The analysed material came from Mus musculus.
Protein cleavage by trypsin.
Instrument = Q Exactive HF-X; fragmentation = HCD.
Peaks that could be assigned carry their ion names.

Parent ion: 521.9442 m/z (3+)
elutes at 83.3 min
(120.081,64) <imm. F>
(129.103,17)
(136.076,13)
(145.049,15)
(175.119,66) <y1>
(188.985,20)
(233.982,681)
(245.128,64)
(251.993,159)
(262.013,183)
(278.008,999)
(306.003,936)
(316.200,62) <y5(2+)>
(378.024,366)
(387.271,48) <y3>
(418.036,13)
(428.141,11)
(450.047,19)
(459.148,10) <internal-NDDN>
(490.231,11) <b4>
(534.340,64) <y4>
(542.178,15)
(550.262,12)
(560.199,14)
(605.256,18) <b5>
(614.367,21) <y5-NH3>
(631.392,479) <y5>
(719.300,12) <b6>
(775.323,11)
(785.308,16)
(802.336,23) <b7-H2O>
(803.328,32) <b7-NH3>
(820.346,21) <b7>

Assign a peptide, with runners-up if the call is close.
LFNDDNTIPFIVR (almost certain)

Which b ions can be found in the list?
b4, b5, b6 and b7.

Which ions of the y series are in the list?
y1, y3, y4 and y5.

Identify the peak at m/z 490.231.
The ion b4 accounts for m/z 490.231: the first 4 residues (LFND), charge 1+.